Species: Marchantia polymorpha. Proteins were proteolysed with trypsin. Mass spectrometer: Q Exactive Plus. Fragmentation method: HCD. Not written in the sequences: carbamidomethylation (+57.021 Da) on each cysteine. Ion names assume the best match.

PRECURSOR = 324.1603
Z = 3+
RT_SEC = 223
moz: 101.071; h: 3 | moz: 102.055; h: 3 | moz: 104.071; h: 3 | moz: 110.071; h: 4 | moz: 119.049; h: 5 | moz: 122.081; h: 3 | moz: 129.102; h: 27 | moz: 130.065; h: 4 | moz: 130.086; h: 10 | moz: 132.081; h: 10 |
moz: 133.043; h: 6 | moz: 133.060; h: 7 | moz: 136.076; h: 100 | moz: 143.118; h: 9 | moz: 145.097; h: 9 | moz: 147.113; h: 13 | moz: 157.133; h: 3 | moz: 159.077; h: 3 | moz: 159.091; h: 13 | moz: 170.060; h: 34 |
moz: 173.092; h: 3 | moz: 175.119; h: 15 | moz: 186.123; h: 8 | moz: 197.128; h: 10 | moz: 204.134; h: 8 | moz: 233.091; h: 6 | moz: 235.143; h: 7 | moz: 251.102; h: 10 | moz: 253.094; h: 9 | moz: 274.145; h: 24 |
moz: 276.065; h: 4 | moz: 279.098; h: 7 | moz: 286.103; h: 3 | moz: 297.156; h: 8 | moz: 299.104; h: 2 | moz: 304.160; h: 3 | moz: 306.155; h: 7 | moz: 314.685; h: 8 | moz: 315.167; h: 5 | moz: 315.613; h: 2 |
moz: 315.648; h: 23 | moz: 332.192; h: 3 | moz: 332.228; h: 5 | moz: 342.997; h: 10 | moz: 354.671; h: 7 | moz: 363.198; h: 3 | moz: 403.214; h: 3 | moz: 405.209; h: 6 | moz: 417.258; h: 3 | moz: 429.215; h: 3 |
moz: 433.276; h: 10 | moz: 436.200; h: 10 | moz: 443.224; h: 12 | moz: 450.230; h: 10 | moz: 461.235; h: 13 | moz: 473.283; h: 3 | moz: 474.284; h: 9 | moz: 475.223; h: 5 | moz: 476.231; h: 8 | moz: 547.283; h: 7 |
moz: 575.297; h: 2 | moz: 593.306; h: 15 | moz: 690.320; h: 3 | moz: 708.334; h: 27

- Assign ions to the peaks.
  {"y1 +K": 147.113, "y3 +GK": 332.228, "y4 +T": 433.276, "y5 +C": 593.306, "y5 2+": 297.156, "y6 +D": 708.334, "y6 2+": 354.671, "y7 2+ +Y": 436.200, "y1-H2O": 129.102, "y1-NH3": 130.086, "y5-H2O": 575.297, "y6-H2O": 690.320, "a2": 235.143, "imm(C(cam))": 133.043, "imm(Y)": 136.076}

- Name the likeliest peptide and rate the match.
  VYDCTGKK, 98%

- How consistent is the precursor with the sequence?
  Taking 324.1603 as the calculated m/z, the error equals +0.1 ppm.